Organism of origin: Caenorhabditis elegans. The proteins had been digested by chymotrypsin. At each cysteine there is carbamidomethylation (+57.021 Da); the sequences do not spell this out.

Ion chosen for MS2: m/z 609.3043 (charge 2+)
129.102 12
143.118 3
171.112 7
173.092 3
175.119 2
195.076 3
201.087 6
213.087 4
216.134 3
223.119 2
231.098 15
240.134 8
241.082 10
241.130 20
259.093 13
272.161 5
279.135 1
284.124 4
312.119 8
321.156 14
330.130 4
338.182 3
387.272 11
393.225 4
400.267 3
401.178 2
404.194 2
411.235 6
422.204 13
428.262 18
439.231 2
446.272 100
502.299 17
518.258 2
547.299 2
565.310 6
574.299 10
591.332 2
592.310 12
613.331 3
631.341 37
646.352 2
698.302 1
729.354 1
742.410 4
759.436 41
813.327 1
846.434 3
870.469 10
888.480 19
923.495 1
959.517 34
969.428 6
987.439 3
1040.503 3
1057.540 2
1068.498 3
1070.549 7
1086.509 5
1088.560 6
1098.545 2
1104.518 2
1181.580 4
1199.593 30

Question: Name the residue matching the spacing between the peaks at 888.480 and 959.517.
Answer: The residue mass of alanine (A) is 71.037, which matches the gap of 71.037.

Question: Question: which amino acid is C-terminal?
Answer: L/I, leucine or isoleucine.

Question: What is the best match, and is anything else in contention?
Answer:
  EEAEKEDRVL | 0.99

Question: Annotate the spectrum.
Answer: 387.27 = y3; 502.30 = y4; 631.34 = y5; 759.44 = y6; 888.48 = y7; 959.52 = y8; 1088.56 = y9; 259.09 = b2; 330.13 = b3; 987.44 = b8; 1086.51 = b9; 613.33 = y5-18; 742.41 = y6-17; 870.47 = y7-18; 1070.55 = y9-18; 241.08 = b2-18; 312.12 = b3-18; 698.30 = b6-18; 813.33 = b7-18; 969.43 = b8-18; 1068.50 = b9-18; 231.10 = a2; 173.09 = int EA-28; 201.09 = int EA; 401.18 = int EDR

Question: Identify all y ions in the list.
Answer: y3, y4, y5, y6, y7, y8 and y9.

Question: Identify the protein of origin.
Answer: Ribosome biogenesis protein BOP1 homolog (Y48B6A.1, Q9U2A9), residues 262 to 271.